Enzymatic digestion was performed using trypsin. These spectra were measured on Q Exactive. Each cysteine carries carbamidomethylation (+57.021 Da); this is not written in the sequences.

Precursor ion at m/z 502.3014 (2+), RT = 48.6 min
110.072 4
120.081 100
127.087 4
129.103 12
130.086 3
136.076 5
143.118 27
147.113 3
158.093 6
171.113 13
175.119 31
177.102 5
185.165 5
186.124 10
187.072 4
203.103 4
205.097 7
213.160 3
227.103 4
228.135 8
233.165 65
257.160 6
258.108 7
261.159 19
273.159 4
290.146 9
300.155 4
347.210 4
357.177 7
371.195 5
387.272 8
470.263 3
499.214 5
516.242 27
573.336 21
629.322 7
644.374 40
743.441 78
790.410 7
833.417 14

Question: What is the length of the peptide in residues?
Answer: A total of 9 residues.

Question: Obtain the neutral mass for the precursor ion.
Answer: A neutral mass of 1002.588 Da follows from (m/z − 1.00728) × 2.

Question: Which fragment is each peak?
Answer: [(120.08, "Imm-F"), (143.12, "internal-VA-CO"), (158.09, "y_1-NH3"), (171.11, "internal-VA"), (175.12, "y_1"), (185.17, "internal-IV-CO"), (187.07, "internal-GE"), (213.16, "internal-IV"), (228.14, "internal-VAG"), (233.17, "a_2"), (257.16, "y_2-NH3"), (258.11, "internal-AGE"), (261.16, "b_2"), (300.16, "internal-GEI"), (357.18, "internal-VAGE"), (371.20, "internal-AGEI"), (387.27, "y_3"), (573.34, "y_5"), (644.37, "y_6"), (743.44, "y_7")]

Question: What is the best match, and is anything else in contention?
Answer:
1. FIVAGEIVR | confident, 99%